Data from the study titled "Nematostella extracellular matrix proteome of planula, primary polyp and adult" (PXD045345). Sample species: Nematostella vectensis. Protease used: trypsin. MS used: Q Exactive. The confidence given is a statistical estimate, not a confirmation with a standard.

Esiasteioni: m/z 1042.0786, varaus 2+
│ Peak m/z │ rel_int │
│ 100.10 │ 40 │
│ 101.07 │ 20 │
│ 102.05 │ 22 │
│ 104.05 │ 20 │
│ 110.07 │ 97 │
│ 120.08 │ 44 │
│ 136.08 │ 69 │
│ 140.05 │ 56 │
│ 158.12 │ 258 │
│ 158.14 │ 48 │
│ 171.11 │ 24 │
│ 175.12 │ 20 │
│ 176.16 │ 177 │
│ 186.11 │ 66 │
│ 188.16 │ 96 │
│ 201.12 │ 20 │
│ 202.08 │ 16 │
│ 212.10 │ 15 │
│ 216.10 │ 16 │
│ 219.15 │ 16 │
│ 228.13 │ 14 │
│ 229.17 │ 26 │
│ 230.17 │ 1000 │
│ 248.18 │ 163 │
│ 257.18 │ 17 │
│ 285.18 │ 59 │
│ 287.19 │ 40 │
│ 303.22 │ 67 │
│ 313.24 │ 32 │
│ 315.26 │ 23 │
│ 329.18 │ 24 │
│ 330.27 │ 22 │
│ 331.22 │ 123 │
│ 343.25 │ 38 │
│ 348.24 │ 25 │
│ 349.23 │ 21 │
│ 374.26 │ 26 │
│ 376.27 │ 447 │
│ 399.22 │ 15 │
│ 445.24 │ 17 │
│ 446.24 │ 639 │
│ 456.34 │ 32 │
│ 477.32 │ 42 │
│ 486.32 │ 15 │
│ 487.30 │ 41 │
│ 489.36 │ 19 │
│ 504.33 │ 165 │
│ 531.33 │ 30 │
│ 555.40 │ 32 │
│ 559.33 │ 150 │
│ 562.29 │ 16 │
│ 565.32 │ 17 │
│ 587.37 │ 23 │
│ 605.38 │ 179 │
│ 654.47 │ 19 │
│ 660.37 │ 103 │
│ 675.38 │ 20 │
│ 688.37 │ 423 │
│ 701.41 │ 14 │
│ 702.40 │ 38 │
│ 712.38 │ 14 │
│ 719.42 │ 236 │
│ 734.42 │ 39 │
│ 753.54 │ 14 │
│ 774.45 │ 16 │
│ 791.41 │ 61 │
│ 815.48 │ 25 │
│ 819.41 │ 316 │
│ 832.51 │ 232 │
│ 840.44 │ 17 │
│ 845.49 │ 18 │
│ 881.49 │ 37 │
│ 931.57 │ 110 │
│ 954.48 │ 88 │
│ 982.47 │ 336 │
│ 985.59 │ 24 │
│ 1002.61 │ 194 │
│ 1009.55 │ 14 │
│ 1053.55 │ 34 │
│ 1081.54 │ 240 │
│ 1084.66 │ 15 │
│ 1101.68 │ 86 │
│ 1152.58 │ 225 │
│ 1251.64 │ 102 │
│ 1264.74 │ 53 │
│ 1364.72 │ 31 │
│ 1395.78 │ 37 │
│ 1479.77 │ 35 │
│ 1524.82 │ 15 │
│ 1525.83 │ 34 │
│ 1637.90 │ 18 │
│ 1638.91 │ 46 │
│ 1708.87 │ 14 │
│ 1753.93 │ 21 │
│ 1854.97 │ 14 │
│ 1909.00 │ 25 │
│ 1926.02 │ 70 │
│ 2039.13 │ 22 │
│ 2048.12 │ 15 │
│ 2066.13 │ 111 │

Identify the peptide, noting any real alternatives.
#1 [TMT6plex]-TDLEMYVAVLNTQK[TMT6plex] - very strong

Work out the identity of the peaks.
m/z 101.07: imm. Q
m/z 102.05: imm. E
m/z 104.05: imm. M
m/z 136.08: imm. Y
m/z 171.11: internal-VA
m/z 216.10: internal-NT
m/z 228.13: internal-LN
m/z 230.17: tag ion
m/z 303.22: a1
m/z 329.18: internal-LNT
m/z 331.22: b1
m/z 376.27: y1
m/z 446.24: b2
m/z 486.32: y2-18
m/z 487.30: y2-17
m/z 504.33: y2
m/z 531.33: a3
m/z 559.33: b3
m/z 587.37: y3-18
m/z 605.38: y3
m/z 660.37: a4
m/z 688.37: b4
m/z 701.41: y4-18
m/z 702.40: y4-17
m/z 719.42: y4
m/z 791.41: a5
m/z 815.48: y5-17
m/z 819.41: b5
m/z 832.51: y5
m/z 931.57: y6
m/z 954.48: a6
m/z 982.47: b6
m/z 985.59: y7-17
m/z 1002.61: y7
m/z 1053.55: a7
m/z 1081.54: b7
m/z 1084.66: y8-17
m/z 1101.68: y8
m/z 1152.58: b8
m/z 1251.64: b9
m/z 1264.74: y9
m/z 1364.72: b10
m/z 1395.78: y10
m/z 1524.82: y11
m/z 1637.90: y12

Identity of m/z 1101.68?
m/z 1101.68 is due to y8, that is, the last 8 residues (VAVLNTQK), charge 1+.